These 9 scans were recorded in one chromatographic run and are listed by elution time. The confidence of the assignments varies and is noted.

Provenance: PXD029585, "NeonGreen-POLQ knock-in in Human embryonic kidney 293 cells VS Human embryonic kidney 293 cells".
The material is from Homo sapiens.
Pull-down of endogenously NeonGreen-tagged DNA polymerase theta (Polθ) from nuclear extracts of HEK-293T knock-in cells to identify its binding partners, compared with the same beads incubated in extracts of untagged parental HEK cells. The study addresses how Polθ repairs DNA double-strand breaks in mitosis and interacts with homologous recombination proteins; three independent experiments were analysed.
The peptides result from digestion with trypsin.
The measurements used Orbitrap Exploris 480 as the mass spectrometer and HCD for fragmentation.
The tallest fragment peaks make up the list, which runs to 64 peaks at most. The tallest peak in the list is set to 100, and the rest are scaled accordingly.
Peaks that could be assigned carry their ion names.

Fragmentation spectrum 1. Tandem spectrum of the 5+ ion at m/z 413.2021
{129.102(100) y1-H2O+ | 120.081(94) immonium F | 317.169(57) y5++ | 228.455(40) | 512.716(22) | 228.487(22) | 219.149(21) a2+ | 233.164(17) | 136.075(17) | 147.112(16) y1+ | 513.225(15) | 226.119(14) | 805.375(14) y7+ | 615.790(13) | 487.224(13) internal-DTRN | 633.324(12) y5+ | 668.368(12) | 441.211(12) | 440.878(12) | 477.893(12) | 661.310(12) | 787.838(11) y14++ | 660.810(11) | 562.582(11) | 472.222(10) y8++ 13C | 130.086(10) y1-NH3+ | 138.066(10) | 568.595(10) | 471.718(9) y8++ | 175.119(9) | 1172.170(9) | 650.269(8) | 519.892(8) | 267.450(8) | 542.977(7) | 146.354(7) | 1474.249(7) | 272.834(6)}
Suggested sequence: VFLKEDTGETHGDTRNDK
Confidence: strong, 90%
Mass error: -1.1 ppm
Share of listed intensity explained: 53%
Measured neutral mass: 2060.974 Da

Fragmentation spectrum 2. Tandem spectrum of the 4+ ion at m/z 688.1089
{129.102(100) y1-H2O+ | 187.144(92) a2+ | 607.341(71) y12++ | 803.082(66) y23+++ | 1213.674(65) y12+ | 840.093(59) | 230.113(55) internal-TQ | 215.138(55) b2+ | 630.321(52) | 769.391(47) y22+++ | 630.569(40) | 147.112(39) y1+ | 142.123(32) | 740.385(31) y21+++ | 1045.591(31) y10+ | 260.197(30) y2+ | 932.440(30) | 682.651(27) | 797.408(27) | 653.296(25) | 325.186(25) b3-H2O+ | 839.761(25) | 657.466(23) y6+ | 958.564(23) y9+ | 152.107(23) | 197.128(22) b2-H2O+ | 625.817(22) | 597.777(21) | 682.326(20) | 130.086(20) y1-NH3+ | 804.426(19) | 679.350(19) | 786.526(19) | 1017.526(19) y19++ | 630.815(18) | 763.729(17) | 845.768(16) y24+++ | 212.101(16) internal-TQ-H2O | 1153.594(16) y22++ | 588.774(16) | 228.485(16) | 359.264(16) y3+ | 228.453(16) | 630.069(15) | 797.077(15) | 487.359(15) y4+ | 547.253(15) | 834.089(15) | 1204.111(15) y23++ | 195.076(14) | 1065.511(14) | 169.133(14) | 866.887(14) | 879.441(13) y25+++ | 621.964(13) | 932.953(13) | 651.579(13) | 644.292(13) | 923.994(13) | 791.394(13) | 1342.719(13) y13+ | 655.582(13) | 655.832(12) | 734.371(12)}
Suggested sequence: LTQTSGQSTHTHKEPASGDEGIKVLK
Confidence: very strong, 99%
Mass error: +0.8 ppm
Share of listed intensity explained: 55%
Measured neutral mass: 2748.406 Da

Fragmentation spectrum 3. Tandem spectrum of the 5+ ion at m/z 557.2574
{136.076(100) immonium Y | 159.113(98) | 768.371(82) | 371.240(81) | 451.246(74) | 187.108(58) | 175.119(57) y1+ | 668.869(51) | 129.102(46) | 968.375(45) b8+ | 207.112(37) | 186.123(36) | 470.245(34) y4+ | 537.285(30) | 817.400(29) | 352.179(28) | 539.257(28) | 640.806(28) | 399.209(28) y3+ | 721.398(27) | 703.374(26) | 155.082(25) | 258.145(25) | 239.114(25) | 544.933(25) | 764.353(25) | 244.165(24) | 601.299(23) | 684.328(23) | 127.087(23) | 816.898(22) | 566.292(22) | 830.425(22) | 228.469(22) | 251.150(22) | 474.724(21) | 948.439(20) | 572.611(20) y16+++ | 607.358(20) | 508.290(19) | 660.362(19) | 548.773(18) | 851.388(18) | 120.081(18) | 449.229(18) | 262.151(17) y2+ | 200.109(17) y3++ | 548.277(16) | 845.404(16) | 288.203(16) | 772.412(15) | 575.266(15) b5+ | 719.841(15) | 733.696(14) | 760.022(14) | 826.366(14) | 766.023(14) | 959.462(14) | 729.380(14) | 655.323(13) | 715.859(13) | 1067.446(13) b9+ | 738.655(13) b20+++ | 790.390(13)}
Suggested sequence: SRAEMYDDVHSDGRYSLSGSVAHSR
Confidence: strong, 90%
Mass error: -0.7 ppm
Share of listed intensity explained: 20%
Measured neutral mass: 2781.251 Da

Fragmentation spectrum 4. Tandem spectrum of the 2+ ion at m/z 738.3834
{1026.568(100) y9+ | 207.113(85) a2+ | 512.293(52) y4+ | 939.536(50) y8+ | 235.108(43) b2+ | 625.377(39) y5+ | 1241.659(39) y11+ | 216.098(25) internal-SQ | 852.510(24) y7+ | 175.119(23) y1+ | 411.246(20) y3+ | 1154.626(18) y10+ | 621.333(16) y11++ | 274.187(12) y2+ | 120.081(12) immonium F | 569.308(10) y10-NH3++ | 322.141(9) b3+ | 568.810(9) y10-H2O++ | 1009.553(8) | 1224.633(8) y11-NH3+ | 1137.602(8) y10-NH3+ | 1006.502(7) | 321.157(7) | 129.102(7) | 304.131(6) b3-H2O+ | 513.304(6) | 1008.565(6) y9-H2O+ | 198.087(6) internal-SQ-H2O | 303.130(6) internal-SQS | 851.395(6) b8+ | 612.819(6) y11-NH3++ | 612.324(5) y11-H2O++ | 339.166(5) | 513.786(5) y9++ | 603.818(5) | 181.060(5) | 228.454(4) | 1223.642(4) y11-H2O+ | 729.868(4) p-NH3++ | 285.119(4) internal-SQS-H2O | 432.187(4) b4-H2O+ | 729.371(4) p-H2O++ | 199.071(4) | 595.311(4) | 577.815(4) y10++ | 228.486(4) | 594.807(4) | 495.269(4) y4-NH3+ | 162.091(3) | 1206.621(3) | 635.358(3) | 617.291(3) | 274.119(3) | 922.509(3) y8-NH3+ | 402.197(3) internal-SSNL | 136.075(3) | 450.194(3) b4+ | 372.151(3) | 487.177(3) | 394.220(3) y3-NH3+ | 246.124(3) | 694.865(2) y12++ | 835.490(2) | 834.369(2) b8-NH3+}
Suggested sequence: SFSQSSNLITHVR
Confidence: very strong, 99%
Mass error: -0.4 ppm
Share of listed intensity explained: 88%
Measured neutral mass: 1474.752 Da

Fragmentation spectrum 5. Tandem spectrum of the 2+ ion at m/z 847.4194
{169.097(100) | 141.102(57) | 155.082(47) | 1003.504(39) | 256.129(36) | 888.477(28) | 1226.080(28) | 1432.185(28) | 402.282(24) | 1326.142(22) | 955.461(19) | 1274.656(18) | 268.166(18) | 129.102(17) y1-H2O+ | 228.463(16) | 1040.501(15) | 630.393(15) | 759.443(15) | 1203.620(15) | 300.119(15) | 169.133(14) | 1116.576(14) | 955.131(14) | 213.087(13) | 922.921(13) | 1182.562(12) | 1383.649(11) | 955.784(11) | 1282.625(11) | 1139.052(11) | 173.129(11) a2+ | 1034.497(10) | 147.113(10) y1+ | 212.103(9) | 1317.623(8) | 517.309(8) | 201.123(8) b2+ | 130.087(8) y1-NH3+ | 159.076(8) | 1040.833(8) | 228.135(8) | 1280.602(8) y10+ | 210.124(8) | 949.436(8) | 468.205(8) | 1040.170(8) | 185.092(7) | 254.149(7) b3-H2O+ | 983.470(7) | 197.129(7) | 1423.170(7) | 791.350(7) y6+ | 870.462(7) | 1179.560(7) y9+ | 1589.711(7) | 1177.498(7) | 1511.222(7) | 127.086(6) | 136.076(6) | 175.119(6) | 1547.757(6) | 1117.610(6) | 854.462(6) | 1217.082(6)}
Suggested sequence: ISAAATFIQHECFQK
Confidence: strong, 90%
Mass error: -3.0 ppm
Share of listed intensity explained: 9%
Measured neutral mass: 1692.824 Da
Probable co-eluting peptide: APVPGTPDSLSSGSSRDVQGTDASLDEELDRVK (4+), giving 169.097 -> b2+, 268.166 -> b3+, 402.282 -> y3+, 517.309 -> y4+, 630.393 -> y5+, 888.477 -> y7+, 1003.504 -> y8+, 1203.620 -> y10+, 1274.656 -> y11+, 1547.757 -> y14+

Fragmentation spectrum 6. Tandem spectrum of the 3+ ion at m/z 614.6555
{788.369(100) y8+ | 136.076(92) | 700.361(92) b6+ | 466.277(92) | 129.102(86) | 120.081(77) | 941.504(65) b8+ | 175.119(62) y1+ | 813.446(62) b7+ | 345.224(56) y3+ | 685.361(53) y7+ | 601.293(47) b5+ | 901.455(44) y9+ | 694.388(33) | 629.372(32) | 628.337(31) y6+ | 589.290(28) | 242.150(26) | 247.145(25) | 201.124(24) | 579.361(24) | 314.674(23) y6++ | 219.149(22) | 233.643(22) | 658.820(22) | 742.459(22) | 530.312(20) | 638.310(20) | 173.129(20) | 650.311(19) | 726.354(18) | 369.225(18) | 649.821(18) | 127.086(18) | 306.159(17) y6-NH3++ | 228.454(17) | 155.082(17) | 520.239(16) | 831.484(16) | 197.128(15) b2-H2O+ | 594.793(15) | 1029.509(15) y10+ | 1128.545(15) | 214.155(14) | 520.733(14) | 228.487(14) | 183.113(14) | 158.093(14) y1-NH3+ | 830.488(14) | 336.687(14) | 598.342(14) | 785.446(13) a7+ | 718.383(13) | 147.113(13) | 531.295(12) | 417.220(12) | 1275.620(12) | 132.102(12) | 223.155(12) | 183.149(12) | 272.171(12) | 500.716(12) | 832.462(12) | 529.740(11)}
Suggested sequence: LTRDDVIQICGPADGIR
Confidence: very strong, 99%
Mass error: -1.0 ppm
Share of listed intensity explained: 39%
Measured neutral mass: 1840.945 Da
Probable co-eluting peptide: QHEAQHGVTSLQLGYIDLPPPR (4+), giving 272.171 -> y2+, 369.225 -> y3+, 466.277 -> y4+, 579.361 -> y5+, 694.388 -> y6+

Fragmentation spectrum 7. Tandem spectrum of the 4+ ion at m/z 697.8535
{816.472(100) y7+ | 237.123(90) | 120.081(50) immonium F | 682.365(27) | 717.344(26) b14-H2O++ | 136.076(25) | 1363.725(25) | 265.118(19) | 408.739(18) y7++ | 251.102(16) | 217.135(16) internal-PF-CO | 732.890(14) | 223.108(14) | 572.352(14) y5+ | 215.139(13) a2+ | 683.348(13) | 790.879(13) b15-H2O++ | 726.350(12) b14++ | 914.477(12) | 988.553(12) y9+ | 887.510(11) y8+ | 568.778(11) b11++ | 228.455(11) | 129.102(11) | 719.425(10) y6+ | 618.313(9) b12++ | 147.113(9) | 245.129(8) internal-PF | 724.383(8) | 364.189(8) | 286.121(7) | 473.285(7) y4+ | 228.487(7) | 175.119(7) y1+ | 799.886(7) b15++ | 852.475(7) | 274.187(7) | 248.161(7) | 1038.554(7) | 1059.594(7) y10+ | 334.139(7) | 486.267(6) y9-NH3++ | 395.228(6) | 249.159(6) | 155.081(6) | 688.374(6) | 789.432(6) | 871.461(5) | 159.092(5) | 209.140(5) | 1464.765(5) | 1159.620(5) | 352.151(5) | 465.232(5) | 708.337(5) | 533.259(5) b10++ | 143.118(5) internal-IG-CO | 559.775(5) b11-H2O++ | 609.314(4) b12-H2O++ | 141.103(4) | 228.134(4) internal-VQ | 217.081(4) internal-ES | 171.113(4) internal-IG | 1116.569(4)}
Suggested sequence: EIGHKNPSAMAVESFMATAPFVQIGR
Confidence: very strong, 99%
Mass error: +0.4 ppm
Share of listed intensity explained: 48%
Measured neutral mass: 2787.385 Da
Probable co-eluting peptide: TYSYLTPDLWKETVFTK (3+), giving 147.113 -> y1+, 248.161 -> y2+, 265.118 -> b2+, 352.151 -> b3+, 395.228 -> y3+, 724.383 -> y6+, 1363.725 -> y11+, 1464.765 -> y12+

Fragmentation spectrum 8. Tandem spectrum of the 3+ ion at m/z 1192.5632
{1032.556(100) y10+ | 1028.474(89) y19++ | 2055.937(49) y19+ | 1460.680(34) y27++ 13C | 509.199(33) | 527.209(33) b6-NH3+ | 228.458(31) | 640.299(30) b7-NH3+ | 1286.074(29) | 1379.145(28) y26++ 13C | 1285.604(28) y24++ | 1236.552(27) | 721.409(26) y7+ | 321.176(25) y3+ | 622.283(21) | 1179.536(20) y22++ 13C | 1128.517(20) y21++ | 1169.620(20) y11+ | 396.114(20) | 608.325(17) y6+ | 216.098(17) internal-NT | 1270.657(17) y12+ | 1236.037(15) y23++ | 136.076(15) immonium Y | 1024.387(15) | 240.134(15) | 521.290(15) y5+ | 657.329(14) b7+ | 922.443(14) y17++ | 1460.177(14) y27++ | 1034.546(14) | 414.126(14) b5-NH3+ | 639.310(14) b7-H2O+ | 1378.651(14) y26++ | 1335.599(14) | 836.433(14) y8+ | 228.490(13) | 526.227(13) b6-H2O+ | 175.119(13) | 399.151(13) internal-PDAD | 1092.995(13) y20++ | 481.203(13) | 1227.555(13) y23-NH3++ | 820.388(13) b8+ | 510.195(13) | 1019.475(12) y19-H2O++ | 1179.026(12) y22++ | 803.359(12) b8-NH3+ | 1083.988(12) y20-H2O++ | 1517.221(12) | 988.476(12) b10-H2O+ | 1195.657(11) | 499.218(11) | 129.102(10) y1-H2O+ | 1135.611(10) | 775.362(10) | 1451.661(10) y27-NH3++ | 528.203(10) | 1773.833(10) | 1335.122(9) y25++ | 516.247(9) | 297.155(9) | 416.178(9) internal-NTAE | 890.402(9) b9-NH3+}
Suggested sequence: NGDGSLLYSVVNTAEPDADEEETHPVDLSSLSSK
Confidence: strong, 90%
Mass error: +6.8 ppm
Share of listed intensity explained: 71%
Measured neutral mass: 3574.668 Da

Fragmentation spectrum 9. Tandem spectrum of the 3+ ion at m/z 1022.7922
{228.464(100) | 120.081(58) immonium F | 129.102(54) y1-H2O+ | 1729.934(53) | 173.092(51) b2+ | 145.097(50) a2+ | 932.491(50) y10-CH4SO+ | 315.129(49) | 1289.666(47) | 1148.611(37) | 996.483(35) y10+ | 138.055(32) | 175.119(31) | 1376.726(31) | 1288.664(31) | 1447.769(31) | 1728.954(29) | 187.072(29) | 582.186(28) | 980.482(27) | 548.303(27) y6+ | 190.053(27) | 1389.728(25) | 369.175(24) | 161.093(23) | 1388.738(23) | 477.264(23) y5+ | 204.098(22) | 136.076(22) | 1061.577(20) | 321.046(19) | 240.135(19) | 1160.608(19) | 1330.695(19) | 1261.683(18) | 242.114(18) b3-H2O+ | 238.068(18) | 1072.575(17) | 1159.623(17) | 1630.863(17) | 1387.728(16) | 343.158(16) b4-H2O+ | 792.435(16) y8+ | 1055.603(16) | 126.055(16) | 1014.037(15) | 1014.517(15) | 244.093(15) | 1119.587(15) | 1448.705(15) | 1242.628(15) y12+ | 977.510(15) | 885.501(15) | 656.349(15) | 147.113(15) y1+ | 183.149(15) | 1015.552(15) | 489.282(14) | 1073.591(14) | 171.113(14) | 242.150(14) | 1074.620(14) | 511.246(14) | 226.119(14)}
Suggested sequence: TASTMENDEESVKEASDFVGM(+15.99)MLAAATSK
Confidence: moderate, 80%
Runners-up: TASTMENDEESVKEASDFVGMM(+15.99)LAAATSK, very weak, 5%
These differ only in where the modification sits.
Measured neutral mass: 3065.355 Da